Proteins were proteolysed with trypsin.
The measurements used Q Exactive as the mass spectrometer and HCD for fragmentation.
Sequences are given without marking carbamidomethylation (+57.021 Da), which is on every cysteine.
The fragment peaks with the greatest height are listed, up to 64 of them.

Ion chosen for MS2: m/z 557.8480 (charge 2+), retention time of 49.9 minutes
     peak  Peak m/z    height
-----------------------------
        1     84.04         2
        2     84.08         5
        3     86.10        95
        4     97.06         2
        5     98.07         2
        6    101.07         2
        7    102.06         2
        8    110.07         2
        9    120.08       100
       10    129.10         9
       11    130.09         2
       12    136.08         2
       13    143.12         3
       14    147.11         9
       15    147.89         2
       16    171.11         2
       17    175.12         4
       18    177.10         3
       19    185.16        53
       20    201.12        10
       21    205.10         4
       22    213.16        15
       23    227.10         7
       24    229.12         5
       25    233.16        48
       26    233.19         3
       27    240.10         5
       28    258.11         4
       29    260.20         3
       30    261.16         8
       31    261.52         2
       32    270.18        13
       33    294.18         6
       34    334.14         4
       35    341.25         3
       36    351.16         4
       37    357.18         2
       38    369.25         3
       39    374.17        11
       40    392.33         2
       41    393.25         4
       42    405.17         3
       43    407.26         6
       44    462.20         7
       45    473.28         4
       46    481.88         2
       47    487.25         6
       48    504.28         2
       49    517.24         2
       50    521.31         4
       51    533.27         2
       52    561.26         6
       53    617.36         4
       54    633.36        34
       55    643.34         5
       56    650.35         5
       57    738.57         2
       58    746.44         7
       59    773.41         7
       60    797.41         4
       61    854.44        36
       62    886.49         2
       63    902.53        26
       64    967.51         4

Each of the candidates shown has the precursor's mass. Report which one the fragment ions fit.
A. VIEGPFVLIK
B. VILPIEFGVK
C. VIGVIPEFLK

Choice C, VIGVIPEFLK. Tally of matched b and y ions: 5 for A, 3 for B and 9 for C.

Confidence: very high, 99%
Peaks accounted for: immonium E-H2O (84.04); immonium K-NH3 (84.08); immonium L/I (86.10); immonium E (102.06); immonium F (120.08); y1-H2O+ (129.10); y1-NH3+ (130.09); int(IG-CO) (143.12); y1+ (147.11); int(IG) (171.11); a2+ (185.16); b2+ (213.16); int(PE) (227.10); y2+ (260.20); b3+ (270.18); a4+ (341.25); b4+ (369.25); int(PEF) (374.17); y3+ (407.26); int(IPEF) (487.25); y5+ (633.36); y6+ (746.44); y8+ (902.53)
Probably mixed in: FLGFEQVFK, 2+, precursor 557.80. Ions: b2+ (261.16); y2+ (294.18); y3+ (393.25); y4+ (521.31); y5+ (650.35); y6+ (797.41); y7+ (854.44)